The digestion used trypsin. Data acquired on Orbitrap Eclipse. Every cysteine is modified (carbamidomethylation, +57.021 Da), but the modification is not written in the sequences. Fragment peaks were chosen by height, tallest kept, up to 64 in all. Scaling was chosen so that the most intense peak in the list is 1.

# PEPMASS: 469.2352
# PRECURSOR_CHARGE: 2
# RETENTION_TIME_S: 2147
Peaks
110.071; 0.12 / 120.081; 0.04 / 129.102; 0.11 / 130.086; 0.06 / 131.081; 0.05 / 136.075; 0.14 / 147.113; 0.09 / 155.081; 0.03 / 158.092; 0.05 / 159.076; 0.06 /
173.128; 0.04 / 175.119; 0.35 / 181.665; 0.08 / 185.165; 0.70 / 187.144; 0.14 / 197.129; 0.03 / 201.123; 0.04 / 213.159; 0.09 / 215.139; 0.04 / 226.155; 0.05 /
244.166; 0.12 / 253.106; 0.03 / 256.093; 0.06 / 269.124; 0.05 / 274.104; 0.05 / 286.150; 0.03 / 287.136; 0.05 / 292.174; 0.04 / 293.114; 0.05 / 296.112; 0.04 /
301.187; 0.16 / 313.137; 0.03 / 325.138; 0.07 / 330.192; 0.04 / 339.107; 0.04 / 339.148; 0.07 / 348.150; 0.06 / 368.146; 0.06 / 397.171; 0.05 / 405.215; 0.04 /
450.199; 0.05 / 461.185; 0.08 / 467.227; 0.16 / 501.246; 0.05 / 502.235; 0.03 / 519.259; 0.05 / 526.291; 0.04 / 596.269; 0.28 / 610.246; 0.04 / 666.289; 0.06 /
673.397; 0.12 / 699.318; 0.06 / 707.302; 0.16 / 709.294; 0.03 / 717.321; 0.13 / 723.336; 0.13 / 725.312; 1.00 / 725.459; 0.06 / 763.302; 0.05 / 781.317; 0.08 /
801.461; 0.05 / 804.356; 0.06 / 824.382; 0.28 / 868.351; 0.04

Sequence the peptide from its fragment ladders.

In neutral form, the 2+ precursor at m/z 469.2352 has a mass of 936.456 Da.

y ladder, starting at 19.018 for water plus a proton, read from the C-terminus:
y1 175.119: +156.101 = R
y3 467.227: +292.108 = possibly E + Y
y4 596.269: +129.042 = E
y5 725.312: +129.043 = E
y6 824.382: +99.070 = V
Remainder from the last y ion to MH+: 113.08 = L/I

These singly charged ions give only part of the sequence: LVEE(292.108 Da)R. Mass does not tell L from I, so L stands for either.

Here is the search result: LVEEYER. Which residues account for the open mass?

The gap of 292.108 is YE, calculated 292.106.
The peptide's calculated mass is 936.455 Da.

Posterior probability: 99%
Explained peaks:
136.075	imm Y
158.092	y1-NH3
175.119	y1
185.165	a2
213.159	b2
286.150	y2-H2O
287.136	y2-NH3
293.114	int. EY
450.199	y3-NH3
467.227	y3
596.269	y4
707.302	y5-H2O
725.312	y5
824.382	y6